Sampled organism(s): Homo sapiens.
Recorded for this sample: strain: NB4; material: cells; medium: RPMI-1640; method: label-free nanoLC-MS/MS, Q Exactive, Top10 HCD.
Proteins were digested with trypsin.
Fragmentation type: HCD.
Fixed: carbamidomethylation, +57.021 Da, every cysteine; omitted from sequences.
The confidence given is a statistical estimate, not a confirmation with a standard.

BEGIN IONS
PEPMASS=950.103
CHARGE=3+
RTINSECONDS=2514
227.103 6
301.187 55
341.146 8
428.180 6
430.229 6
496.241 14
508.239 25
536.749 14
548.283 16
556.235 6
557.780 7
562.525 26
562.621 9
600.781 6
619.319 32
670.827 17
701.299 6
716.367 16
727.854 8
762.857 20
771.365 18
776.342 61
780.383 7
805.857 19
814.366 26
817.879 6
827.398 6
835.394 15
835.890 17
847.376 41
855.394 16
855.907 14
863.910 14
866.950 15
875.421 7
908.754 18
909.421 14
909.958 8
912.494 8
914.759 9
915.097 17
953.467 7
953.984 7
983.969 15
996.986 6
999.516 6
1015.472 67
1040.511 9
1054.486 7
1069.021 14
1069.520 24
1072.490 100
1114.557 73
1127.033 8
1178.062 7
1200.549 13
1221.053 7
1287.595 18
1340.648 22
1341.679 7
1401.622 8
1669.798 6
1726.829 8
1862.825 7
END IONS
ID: [Acetyl]-QKPQMAPPVSDPENSQGPAAGSSDEPGK (probable)
Formula: C118H186N34O46S | Theoretical neutral mass: 2847.2981 Da | Protein match: Cell division cycle-associated protein 2 (CDCA2, Q69YH5) | Precursor neutral mass: 2847.287 Da | Residues whose order the peaks leave open: Q1-D11, P12-E13, N14-S15, P18-A19, G21-D24, P26-K28
Peak assignments:
227.103: int. PE
301.187: y(3)
341.146: int. PEN
428.180: int. PENS
430.229: y(4)
496.241: int. PPVSD
508.239: y(11)++
536.749: y(12)++
556.235: int. PENSQ
600.781: y(13)++
776.342: y(8)
805.857: y(17)-NH3++
814.366: y(17)++
847.376: y(9)
1015.472: y(11)
1054.486: y(12)-H2O
1072.490: y(12)
1200.549: y(13)
1401.622: y(15)